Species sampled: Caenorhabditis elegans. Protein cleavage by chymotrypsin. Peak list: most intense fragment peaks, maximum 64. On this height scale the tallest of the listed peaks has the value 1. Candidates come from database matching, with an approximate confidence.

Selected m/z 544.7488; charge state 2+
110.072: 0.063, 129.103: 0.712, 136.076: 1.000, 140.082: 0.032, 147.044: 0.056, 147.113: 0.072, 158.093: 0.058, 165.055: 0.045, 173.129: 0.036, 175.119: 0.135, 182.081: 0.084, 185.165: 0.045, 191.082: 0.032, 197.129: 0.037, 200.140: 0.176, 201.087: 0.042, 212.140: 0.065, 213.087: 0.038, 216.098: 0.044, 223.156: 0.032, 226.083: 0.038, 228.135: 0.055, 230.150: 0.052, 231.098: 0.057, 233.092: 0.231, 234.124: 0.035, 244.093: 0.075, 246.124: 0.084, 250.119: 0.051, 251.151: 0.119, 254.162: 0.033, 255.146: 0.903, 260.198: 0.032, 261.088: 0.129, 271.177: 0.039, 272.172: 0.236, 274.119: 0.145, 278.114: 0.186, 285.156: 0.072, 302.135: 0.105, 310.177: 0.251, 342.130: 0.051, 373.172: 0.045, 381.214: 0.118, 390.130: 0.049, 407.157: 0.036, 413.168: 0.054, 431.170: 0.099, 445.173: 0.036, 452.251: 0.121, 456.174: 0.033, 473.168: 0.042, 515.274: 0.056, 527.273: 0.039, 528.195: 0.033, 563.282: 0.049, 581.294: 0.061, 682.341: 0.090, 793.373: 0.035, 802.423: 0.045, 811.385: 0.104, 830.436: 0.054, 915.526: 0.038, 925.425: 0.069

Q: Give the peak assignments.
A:
mz,ion
136.08,imm. Y
182.08,y1
250.12,a2
261.09,b2-NH3
271.18,AAK internal
278.11,b2
302.14,TEA internal
310.18,y2
373.17,TEAA internal
381.21,y3
390.13,b3-NH3
407.16,b3
452.25,y4
563.28,y5-H2O
581.29,y5
682.34,y6
793.37,y7-H2O
811.39,y7
925.43,y8

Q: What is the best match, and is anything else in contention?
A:
- YNETEAAKY (prob. 99%)

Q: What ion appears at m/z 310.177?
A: The annotation at m/z 310.177 is y2, which stands for the last 2 residues (KY), charge 1+.